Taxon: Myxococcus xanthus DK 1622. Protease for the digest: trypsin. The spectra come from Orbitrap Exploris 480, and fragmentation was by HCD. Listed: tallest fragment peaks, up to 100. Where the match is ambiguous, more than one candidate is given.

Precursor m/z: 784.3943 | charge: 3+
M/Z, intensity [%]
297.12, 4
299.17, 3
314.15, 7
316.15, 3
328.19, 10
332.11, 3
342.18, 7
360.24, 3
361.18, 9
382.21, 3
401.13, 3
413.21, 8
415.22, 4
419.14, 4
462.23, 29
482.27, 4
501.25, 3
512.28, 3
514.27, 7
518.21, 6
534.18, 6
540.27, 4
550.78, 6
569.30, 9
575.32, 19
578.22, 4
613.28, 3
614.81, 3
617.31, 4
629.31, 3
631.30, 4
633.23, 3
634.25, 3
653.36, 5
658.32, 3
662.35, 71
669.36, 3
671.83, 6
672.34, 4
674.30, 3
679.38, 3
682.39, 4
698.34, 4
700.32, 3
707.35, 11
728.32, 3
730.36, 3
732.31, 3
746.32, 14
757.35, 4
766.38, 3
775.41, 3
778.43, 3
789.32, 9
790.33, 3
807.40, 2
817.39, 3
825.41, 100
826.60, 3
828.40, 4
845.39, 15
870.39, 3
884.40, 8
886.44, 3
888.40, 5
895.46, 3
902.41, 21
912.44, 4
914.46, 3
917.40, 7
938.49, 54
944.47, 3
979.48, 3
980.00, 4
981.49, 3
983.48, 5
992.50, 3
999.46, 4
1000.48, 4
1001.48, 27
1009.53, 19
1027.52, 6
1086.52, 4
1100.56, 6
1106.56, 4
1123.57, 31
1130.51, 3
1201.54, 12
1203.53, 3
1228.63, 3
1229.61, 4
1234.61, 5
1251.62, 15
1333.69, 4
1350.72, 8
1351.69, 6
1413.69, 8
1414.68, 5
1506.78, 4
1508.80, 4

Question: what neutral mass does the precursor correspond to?
2350.161 Da, calculated as (m/z − 1.00728) × 3.

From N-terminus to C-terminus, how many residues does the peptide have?
Residue count: 22.

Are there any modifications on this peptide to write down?
No, there is none to report.

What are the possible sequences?
VIDSSEDVGVVQNALYSITEGR
P(correct): 99%

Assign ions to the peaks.
361.18: y3
462.23: y4
575.32: y5
662.35: y6
825.41: y7
413.21: y7^2+
938.49: y8
1009.53: y9
1123.57: y10
1251.62: y11
1350.72: y12
1506.78: y14
328.19: b3
415.22: b4
631.30: b6
746.32: b7
845.39: b8
902.41: b9
1001.48: b10
1100.56: b11
1413.69: b14
807.40: y7-18
992.50: y9-17
1106.56: y10-17
1234.61: y11-17
617.31: y11-18^2+
1333.69: y12-17
613.28: b6-18
728.32: b7-18
884.40: b9-18
983.48: b10-18
817.39: a8
299.17: internal-NAL
314.15: internal-QNA
316.15: internal-IDS
332.11: internal-SED
342.18: internal-VQN
419.14: internal-DSSE